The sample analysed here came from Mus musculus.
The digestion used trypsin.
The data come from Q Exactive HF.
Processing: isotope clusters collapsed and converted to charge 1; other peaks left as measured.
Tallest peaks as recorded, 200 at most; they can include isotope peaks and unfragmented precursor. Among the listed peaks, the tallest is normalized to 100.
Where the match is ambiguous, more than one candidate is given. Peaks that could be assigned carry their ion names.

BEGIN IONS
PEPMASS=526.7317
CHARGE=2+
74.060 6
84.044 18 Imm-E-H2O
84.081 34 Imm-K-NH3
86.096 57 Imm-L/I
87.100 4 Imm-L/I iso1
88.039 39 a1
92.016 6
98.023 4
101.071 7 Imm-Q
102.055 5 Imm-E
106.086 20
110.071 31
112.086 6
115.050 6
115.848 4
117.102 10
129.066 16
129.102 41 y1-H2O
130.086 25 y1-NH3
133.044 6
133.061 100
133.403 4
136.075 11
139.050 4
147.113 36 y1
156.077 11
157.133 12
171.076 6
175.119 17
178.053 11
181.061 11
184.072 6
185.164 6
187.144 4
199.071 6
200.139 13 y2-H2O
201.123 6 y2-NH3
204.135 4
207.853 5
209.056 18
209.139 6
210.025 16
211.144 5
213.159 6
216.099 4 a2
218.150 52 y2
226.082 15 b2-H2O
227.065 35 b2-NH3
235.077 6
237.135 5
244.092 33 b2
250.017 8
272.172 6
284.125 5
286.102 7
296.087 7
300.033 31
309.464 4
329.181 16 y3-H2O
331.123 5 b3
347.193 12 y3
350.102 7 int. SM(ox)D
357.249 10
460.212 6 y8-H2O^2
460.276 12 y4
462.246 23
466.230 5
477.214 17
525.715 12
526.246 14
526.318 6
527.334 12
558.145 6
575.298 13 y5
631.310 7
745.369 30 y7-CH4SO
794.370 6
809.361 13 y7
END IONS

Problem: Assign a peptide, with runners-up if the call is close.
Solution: DQSM(ox)DLEAK
How sure: high, 99%
Alternative assignments: -

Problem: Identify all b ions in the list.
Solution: b2 and b3.

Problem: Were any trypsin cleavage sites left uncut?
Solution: There are none.

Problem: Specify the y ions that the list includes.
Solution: y1, y2, y3, y4, y5 and y7.

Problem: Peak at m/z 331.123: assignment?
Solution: For m/z 331.123, the assignment is b3: the first 3 residues (DQS), charge 1+.